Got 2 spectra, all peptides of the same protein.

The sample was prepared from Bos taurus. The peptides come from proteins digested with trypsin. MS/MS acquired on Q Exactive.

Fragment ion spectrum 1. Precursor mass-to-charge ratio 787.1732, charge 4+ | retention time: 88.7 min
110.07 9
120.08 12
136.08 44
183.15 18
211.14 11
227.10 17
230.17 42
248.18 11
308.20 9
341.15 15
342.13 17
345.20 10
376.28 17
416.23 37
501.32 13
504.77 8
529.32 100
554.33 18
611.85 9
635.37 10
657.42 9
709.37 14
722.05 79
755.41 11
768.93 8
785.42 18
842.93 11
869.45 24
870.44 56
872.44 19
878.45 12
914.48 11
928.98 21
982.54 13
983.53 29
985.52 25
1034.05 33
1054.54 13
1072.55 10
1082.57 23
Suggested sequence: [TMT6plex]-DAIPENLPPLTADFAEDK[TMT6plex]DVC[Carbamidomethyl]K[TMT6plex], probability 99%
Fragment matches: 120.08 is imm(F) | 183.15 is internal IP-CO | 211.14 is internal IP | 227.10 is internal PE | 230.17 is tag ion | 308.20 is internal LPP | 341.15 is internal PEN | 345.20 is b1 | 376.28 is y1 | 416.23 is b2 | 501.32 is a3 | 529.32 is b3 | 554.33 is y5++ | 611.85 is y6++ | 635.37 is y3 | 722.05 is y15+++ | 755.41 is b5 | 785.42 is y9++ | 842.93 is y10++ | 869.45 is b6 | 878.45 is y11++ | 928.98 is y12++ | 982.54 is b7 | 985.52 is y13++ | 1034.05 is y14++ | 1082.57 is y15++

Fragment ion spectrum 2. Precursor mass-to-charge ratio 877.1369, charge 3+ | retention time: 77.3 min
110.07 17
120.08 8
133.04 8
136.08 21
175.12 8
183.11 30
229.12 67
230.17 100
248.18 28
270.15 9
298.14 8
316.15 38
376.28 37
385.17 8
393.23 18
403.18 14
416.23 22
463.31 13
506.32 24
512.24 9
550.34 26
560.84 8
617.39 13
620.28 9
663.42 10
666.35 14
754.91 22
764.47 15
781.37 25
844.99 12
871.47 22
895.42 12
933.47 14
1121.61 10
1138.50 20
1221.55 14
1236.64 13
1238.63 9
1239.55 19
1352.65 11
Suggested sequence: [TMT6plex]-ADLAK[TMT6plex]YIC[Carbamidomethyl]DNQDTISSK[TMT6plex], probability 90%
Fragment matches: 133.04 is imm(C(cam)) | 136.08 is imm(Y) | 230.17 is tag ion | 376.28 is y1 | 416.23 is b2 | 463.31 is y2 | 550.34 is y3 | 560.84 is b6++ | 617.39 is b7++ | 663.42 is y4 | 754.91 is b9++ | 764.47 is y5 | 871.47 is prec-NH3+++ | 933.47 is b12++ | 1121.61 is y8 | 1236.64 is y9

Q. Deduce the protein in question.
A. Albumin (ALB, P02769).

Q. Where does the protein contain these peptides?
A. ADLAKYICDNQDTISSK (281-297), DAIPENLPPLTADFAEDKDVCK (319-340).

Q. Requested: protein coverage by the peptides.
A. 39 of 607 amino acid residues (6%).